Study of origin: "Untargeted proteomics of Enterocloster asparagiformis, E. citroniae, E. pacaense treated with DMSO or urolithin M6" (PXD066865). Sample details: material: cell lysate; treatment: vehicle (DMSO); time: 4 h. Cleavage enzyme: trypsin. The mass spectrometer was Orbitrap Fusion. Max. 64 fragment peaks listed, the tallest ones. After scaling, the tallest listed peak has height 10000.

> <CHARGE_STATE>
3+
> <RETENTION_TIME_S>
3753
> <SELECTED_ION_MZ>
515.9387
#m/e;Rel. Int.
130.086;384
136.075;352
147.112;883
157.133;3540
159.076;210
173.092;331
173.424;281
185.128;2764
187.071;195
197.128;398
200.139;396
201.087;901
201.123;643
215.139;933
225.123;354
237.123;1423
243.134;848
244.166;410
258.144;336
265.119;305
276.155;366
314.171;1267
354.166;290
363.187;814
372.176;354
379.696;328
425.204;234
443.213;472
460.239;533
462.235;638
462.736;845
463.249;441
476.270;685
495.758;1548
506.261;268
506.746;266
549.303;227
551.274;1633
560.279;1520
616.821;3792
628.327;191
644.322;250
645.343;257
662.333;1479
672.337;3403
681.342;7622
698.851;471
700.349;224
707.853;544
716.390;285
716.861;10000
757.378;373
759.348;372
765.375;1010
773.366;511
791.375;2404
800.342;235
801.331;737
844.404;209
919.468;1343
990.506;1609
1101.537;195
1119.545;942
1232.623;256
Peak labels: 716.861 [y13²⁺], 681.342 [y12²⁺], 616.821 [y11²⁺], 157.133 [a2], 672.337 [y12-H2O²⁺], 185.128 [b2], 791.375 [y7], 551.274 [y10-H2O²⁺], 990.506 [y9], 495.758 [y9²⁺], 560.279 [y10²⁺], 662.333 [y6], 919.468 [y8], 314.171 [b3], 1119.545 [y10], 215.139 [int(EL-CO)], 201.087 [int(AE)], 147.112 [y1], 243.134 [int(EL)], 462.736 [b9-NH3²⁺], 363.187 [y3], 476.270 [y4], 201.123 [int(LS)], 707.853 [y13-H2O²⁺], 460.239 [y8²⁺], 773.366 [y7-H2O], 443.213 [int(AELE)], 200.139 [int(AK)], 130.086 [y1-NH3], 276.155 [y2], 225.123 [int(EL-H2O)], 372.176 [int(ELE)], 258.144 [y2-H2O], 173.092 [y3-H2O²⁺], 354.166 [int(ELE-H2O)], 1232.623 [y11], 644.322 [y6-H2O], 700.349 [b13²⁺], 159.076 [int(EG-CO)], 1101.537 [y10-H2O], 187.071 [int(EG)]
Peptide: LAELEAKEGELSEK
Posterior probability: 99%
Mods: none
Mass error: +0.6 ppm
Explained intensity: 86%
Bond coverage: 12 of 13
Source protein: Serine--tRNA ligase (serS, A0ABV1DE01)
Order taken from the database: G9-E10